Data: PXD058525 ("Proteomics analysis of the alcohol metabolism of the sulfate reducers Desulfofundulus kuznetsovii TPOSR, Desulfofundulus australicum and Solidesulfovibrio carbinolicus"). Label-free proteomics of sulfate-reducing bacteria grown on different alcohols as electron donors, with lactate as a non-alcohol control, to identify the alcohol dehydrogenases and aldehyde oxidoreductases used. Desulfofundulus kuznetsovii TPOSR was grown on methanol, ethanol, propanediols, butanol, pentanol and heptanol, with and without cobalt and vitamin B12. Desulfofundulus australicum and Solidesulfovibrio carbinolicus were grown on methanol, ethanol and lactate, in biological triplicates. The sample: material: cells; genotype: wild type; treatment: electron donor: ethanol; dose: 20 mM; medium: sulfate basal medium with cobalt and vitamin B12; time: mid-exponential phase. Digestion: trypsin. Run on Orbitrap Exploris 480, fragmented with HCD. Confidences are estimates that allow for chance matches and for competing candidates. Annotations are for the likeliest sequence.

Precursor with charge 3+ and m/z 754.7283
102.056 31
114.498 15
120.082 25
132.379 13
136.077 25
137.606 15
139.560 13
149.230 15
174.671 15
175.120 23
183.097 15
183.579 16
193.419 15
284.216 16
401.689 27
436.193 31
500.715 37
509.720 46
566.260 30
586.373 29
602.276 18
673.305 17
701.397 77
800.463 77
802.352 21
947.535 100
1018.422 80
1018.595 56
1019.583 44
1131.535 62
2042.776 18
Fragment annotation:
m/z 947.535: y8
m/z 1018.422: b10
m/z 701.397: y6
m/z 800.463: y7
m/z 509.720: b10++
m/z 500.715: b10-H2O++
m/z 102.056: immonium E
m/z 436.193: b9-H2O++
m/z 566.260: b11++
m/z 586.373: y5
m/z 120.082: immonium F
m/z 175.120: y1
m/z 802.352: b8
m/z 602.276: b6
m/z 673.305: b7
What it could be:
- GMRADAAESELLAFVDNALLR, 0.99
Modified residues: none; Molecular formula: C97H160N28O32S; Share of listed intensity explained: 63%; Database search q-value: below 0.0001; Protein: Endonuclease MutS2 (mutS2, A0A4P6HK61); Neutral mass: 2261.163 Da; Residues the ladder does not order: G1-A6, S9-E10, L12-A13, N17-L20